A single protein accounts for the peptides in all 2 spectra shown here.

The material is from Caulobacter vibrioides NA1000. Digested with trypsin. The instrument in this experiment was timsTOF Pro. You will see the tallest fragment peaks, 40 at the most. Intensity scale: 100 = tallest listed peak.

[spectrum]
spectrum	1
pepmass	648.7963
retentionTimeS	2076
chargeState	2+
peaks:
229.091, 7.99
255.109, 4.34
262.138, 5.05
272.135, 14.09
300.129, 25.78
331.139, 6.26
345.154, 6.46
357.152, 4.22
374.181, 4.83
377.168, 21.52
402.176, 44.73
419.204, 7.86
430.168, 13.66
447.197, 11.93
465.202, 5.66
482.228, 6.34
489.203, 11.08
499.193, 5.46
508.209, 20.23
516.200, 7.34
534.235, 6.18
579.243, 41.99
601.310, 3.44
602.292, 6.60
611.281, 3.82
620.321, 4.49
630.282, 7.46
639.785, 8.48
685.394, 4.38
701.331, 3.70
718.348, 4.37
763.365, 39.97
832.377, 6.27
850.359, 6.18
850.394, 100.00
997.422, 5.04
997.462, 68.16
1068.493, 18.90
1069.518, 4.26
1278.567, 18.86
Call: GGNAFSLAAMDDK
P(correct): 0.99
Marked peaks:
y2 262.138
y3 377.168
y4 508.209
y5 579.243
y7 763.365
y8 850.394
y9 997.462
y10 1068.493
b3 229.091
b4 300.129
b5 447.197
b6 534.235
b8 718.348
y8-H2O 832.377
y12-H2O(2+) 611.281
b5-NH3 430.168
b7-NH3 630.282
b8-NH3 701.331
a4 272.135
a5 419.204
precursor-H2O(2+) 639.785

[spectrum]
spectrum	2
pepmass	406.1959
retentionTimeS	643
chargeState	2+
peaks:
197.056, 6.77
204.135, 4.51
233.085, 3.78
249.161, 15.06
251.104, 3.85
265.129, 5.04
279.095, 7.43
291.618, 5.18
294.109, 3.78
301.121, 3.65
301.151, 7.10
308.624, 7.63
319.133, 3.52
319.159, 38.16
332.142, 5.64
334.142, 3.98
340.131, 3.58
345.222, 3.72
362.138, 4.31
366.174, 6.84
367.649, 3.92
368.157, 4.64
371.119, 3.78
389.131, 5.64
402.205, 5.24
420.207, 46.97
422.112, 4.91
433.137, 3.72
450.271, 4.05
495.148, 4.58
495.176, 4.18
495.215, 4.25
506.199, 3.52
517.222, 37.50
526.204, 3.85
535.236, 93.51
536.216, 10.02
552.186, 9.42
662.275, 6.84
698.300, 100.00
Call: LYDTDGK
P(correct): 0.99
Marked peaks:
y2 204.135
y3 319.159
y4 420.207
y5 535.236
y6 698.300
y3-H2O 301.151
y4-H2O 402.205
y5-H2O 517.222
a2 249.161
internal YD-CO 251.104
internal YD 279.095
internal DTDG 389.131
internal YDTD 495.176

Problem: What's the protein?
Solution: Autotransporter protein (CCNA_00290, A0A0H3C5K7).

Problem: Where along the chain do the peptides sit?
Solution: LYDTDGK (599-605), GGNAFSLAAMDDK (1029-1041).

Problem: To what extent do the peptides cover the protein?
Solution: Sequence coverage is 2% (20 of 1085 residues).